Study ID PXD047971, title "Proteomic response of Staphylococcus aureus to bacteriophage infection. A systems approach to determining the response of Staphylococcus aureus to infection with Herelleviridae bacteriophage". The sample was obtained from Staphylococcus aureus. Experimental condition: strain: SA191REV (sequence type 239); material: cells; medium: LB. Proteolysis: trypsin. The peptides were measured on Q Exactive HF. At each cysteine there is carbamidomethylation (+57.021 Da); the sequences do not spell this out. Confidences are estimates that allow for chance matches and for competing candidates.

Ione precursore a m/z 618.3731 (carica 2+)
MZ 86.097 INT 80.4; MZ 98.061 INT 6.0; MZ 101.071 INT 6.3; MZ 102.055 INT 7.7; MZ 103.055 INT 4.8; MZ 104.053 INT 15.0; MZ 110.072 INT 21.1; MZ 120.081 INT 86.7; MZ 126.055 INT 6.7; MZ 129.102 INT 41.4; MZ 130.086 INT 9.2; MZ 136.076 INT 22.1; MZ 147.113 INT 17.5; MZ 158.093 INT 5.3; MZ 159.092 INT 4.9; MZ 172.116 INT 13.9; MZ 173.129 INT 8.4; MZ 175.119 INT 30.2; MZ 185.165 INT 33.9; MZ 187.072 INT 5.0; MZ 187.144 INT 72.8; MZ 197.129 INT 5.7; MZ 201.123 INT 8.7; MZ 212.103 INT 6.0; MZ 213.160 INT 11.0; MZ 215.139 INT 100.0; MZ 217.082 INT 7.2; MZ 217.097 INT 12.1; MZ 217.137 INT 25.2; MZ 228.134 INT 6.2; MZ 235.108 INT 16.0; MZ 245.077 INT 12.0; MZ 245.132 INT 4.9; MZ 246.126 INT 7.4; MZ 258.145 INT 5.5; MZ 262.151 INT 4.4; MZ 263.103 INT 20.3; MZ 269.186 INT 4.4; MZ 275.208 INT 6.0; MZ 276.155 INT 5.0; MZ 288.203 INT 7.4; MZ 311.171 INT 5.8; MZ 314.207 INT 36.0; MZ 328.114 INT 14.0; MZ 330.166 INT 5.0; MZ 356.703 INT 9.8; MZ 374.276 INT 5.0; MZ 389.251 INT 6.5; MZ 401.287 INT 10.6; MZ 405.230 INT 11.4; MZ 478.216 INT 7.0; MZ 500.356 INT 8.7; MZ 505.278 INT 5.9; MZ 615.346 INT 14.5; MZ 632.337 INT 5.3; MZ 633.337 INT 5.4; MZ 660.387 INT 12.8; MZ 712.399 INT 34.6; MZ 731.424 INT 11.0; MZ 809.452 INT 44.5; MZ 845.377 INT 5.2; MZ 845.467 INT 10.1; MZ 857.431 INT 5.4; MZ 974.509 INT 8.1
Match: TIVIPPPNVTGK
Estimated confidence: 0.99
PTMs: none
Molecular formula: C57H98N14O16
Precursor error: +2.5 ppm
Explained intensity: 53%
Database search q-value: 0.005
Organism: Staphylococcus aureus
Neutral mass: 1234.732 Da
Order not shown by the fragments: T1-I2, P7-G11
Ion assignments:
* 147.113 = y1
* 615.346 = y6
* 712.399 = y7
* 356.703 = y7++
* 809.452 = y8
* 405.230 = y8++
* 215.139 = b2
* 314.207 = b3
* 129.102 = y1-H2O
* 130.086 = y1-NH3
* 197.129 = b2-H2O
* 187.144 = a2
* 173.129 = int VT-CO
* 185.165 = int IV-CO
* 201.123 = int VT
* 212.103 = int PN
* 213.160 = int IV
* 258.145 = int VTG
* 311.171 = int PNV
* 505.278 = int PPPNV
* 86.097 = L/I immonium